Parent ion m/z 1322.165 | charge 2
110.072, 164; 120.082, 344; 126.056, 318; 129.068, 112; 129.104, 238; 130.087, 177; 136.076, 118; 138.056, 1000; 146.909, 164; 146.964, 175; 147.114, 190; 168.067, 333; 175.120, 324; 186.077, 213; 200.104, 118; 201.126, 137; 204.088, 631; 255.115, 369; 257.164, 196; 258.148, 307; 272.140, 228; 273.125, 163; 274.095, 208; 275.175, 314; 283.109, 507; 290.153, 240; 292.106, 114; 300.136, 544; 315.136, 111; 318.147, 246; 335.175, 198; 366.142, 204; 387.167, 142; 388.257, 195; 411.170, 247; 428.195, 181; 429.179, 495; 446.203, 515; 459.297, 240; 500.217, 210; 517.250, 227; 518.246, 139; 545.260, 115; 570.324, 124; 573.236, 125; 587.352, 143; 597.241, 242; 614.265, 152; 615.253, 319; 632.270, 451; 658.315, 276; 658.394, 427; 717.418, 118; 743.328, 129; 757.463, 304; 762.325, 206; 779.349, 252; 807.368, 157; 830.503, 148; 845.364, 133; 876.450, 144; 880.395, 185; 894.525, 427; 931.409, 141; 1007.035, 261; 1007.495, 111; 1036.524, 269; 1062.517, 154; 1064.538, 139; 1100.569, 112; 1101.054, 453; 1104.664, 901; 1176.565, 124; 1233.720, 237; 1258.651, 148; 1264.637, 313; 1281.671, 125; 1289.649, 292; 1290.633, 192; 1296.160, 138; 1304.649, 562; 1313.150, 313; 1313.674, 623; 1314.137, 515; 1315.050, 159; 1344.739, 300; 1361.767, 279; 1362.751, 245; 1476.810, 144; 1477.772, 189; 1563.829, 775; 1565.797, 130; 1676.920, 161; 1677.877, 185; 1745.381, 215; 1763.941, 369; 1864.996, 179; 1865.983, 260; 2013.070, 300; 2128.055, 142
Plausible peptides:
1) [+42.0106]-QFQADFTSLSDQEPLHVAQALQK	toss-up
Neutral mass: 2642.315 Da
Marked peaks:
mz,ion
110.072,immonium H
120.082,immonium F
129.104,y1-H2O
130.087,y1-NH3
147.114,y1
200.104,internal QA
201.126,internal SL
257.164,y2-H2O
258.148,y2-NH3
275.175,y2
290.153,a2
300.136,b2-H2O
318.147,b2
388.257,y3
428.195,b3-H2O
429.179,b3-NH3
446.203,b3
459.297,y4
500.217,b4-NH3
517.250,b4
570.324,y5-NH3
587.352,y5
614.265,b5-H2O
615.253,b5-NH3
632.270,b5
658.394,y6
757.463,y7
762.325,b6-NH3
779.349,b6
880.395,b7
894.525,y8
1104.664,y10
1176.565,b21-NH3²⁺
1233.720,y11
1313.150,prec-H2O²⁺
1344.739,y12-NH3
1361.767,y12
1476.810,y13
1563.829,y14
1676.920,y15
1763.941,y16
1864.996,y17

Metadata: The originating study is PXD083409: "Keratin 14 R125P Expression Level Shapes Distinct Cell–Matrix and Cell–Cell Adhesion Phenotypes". Source organism: Homo sapiens. Cells grown 72 h, crosslinked with DTBP, lysed in RIPA, cell bodies washed off, adhesion complexes scraped, acetone-precipitated, in-gel trypsin digested; nanoLC-MS/MS (UltiMate 3000, Q Exactive HF, 60 min gradient), Mascot/Scaffold spectral counting. enzyme=trypsin. MS instrument: Q Exactive HF.